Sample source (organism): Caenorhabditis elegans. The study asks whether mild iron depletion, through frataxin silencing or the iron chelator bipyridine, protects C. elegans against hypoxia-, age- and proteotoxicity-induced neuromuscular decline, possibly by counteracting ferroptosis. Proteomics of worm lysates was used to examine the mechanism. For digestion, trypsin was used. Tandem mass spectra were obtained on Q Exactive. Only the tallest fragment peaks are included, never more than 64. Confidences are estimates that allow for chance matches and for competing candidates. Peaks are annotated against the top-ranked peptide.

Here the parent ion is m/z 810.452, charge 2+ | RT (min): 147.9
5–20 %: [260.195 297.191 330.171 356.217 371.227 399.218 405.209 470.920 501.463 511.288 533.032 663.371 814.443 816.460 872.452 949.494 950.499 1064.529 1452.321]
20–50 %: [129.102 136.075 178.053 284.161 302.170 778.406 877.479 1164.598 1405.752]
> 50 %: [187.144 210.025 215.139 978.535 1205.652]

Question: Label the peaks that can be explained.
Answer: 260.195 y2, 663.371 y5, 778.406 y6, 877.479 y7, 978.535 y8, 1205.652 y11, 1405.752 y13, 215.139 b2, 302.170 b3, 129.102 y1-H2O, 371.227 y3-NH3, 284.161 b3-H2O, 511.288 b6-H2O, 187.144 a2

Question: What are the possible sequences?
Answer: TISIGGITVDFQQIK (almost certain)

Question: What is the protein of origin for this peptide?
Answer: UDP-glucuronosyltransferase (ugt-26, H2KYQ0), residues 271 to 285.

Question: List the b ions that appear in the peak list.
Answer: b2 and b3.

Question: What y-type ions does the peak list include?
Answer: y2, y5, y6, y7, y8, y11 and y13.

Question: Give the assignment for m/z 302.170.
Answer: m/z 302.170, ion b3, the first 3 residues (TIS), charge 1+.